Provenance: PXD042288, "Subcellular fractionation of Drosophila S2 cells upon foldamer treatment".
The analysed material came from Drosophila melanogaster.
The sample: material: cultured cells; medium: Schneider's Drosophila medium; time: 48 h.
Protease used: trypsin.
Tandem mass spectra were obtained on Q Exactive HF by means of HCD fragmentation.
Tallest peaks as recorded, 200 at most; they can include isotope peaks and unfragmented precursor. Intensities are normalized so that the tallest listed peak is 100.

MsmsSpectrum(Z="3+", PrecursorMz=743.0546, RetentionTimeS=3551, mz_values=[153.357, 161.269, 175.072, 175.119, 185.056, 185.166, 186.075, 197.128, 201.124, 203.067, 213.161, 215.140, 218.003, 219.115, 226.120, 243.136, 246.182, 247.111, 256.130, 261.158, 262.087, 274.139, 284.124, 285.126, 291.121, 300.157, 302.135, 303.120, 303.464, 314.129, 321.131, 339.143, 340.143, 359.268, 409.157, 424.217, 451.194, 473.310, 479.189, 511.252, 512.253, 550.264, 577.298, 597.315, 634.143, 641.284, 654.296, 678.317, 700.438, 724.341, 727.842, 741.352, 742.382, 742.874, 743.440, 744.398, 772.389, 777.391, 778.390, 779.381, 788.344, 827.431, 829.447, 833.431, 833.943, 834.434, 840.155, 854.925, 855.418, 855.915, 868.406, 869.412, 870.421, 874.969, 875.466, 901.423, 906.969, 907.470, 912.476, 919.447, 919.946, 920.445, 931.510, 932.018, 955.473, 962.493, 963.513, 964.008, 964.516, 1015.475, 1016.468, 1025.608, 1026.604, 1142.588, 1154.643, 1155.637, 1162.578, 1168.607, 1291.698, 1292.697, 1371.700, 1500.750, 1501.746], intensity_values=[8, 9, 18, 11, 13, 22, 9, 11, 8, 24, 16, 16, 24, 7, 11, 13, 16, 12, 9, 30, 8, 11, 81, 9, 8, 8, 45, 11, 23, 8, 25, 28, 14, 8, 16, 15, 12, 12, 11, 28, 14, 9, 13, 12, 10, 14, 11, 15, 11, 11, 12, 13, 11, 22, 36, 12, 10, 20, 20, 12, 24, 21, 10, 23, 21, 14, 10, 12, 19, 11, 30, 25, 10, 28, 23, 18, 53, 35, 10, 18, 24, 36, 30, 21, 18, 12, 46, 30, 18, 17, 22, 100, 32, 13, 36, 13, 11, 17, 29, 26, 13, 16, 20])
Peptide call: DSVLFNM(ox)LHEPEVVQNLVK
Conf.: 99%
Mods: oxidation on M7; Molecular formula: C99H159N25O31S; Calculated monoisotopic mass: 2226.1355 Da; Mass error: +2.9 ppm; Backbone bonds with an ion: 11 of 18; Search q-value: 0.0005; From protein: GH08043p (Dmel\CG3223, Q9VHX2); Position in protein: 140-158; Species: Drosophila melanogaster; Observed mass: 2226.142 Da; Order not shown by the fragments: D1-S2, N6-L8, P11-V13, V14-Q15, V18-K19
Fragment ions:
m/z 175.072: a2
m/z 185.056: b2-H2O
m/z 203.067: b2
m/z 246.182: y2
m/z 274.139: a3
m/z 284.124: b3-H2O
m/z 285.126: b3-H2O 13C
m/z 302.135: b3
m/z 359.268: y3
m/z 409.157: internal FNM(ox)
m/z 473.310: y4
m/z 700.438: y6
m/z 833.431: y14^2
m/z 874.969: y15-CH4SO^2
m/z 875.466: y15-CH4SO^2 13C
m/z 906.969: y15^2
m/z 907.470: y15^2 13C
m/z 931.510: y16-CH4SO^2
m/z 932.018: y16-CH4SO^2 13C
m/z 963.513: y16^2
m/z 964.008: y16^2 13C
m/z 964.516: y16^2 13C2
m/z 1025.608: y9
m/z 1026.604: y9 13C
m/z 1154.643: y10
m/z 1155.637: y10 13C
m/z 1291.698: y11
m/z 1292.697: y11 13C
Likely also present: NSHPIEVPVGHPSEIDEIFDEISYNK, charge 4, m/z 742.11; its peaks: y2 261.158, b3 339.143, y3 424.217, y4 511.252, b6 678.317, b7 777.391, y7 868.406, y8 1015.475